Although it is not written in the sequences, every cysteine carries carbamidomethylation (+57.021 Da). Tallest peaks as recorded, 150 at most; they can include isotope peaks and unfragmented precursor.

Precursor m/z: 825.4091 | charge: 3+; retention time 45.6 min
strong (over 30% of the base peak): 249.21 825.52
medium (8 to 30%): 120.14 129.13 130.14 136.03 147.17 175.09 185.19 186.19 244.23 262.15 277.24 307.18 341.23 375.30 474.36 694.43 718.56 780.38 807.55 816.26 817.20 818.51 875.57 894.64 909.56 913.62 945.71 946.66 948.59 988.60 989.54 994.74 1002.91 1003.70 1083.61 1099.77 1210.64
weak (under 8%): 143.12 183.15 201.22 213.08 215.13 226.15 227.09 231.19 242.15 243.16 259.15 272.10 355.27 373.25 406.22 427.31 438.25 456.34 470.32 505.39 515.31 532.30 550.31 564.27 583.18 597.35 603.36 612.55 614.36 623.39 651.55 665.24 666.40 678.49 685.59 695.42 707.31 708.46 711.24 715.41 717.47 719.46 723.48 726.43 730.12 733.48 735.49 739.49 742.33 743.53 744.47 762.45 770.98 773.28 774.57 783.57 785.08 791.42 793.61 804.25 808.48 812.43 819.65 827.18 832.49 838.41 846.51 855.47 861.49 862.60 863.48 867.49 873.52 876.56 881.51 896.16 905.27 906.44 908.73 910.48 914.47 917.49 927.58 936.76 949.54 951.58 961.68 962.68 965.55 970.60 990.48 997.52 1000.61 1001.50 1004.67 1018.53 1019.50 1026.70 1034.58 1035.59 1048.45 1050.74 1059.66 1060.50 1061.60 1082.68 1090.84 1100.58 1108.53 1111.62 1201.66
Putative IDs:
- YIEENPDKHFNVLGTNEVLDK 99%
Molecular formula: C110H168N28O37
Error: -2.8 ppm
Bonds covered: 16 of 20
Order not shown by the fragments: Y1-I2, E4-N5, P6-D7, H9-F10
Peak annotations: {"249.21": "a2", "136.03": "Imm-Y", "129.13": "y1-H2O", "988.60": "y9", "875.57": "y8", "277.24": "b2", "1099.77": "y19²⁺", "694.43": "b11²⁺", "807.55": "y14²⁺", "262.15": "y2", "244.23": "y2-H2O", "147.17": "y1", "120.14": "Imm-F", "913.62": "y16²⁺", "474.36": "y4", "818.51": "y7", "375.30": "y3", "743.53": "y13²⁺", "861.49": "b7", "1201.66": "y11", "717.47": "y6", "1050.74": "b18²⁺", "876.56": "y8 M+1", "406.22": "b3", "819.65": "y7 M+1", "1108.53": "b9-H2O", "456.34": "y4-H2O", "603.36": "y5"}

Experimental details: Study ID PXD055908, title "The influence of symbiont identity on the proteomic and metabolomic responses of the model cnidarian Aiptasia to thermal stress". The material is from Exaiptasia diaphana. The sample: material: host tissue fraction (symbionts removed). Enzyme used for proteolysis: trypsin. Data were collected with HCD fragmentation on Orbitrap Fusion Lumos. Fragment tolerance: 0.5 m/z.